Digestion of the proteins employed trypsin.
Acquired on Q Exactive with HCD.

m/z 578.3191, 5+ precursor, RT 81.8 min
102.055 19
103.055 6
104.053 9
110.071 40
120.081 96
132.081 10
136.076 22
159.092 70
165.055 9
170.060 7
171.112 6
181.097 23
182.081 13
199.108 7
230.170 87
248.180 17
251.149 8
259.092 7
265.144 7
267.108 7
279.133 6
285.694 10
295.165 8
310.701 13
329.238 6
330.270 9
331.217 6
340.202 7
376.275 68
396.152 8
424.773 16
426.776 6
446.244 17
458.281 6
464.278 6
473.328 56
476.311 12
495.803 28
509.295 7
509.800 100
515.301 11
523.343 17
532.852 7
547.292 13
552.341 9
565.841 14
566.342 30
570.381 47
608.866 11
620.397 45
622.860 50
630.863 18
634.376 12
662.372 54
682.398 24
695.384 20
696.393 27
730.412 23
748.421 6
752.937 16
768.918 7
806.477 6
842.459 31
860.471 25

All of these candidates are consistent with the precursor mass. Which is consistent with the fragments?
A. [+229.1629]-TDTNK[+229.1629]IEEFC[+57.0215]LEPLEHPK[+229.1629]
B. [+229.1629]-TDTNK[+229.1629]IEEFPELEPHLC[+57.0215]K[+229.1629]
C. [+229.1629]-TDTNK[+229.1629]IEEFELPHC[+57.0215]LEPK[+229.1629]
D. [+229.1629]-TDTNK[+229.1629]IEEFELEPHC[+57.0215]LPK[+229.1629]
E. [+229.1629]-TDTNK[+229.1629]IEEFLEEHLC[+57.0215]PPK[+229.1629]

Candidate E.

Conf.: fairly confident
Assignments: 509.80: b_5(2+), 120.08: imm. F, 230.17: whole tag, 376.28: y_1, 473.33: y_2, 570.38: y_3, 110.07: imm. H, 566.34: b_6(2+), 730.41: y_4, 695.38: b_8(2+), 102.06: imm. E, 630.86: b_7(2+), 446.24: b_2, 547.29: b_3, 285.69: y_3(2+), 396.15: int EEH, 768.92: b_9(2+), 331.22: b_1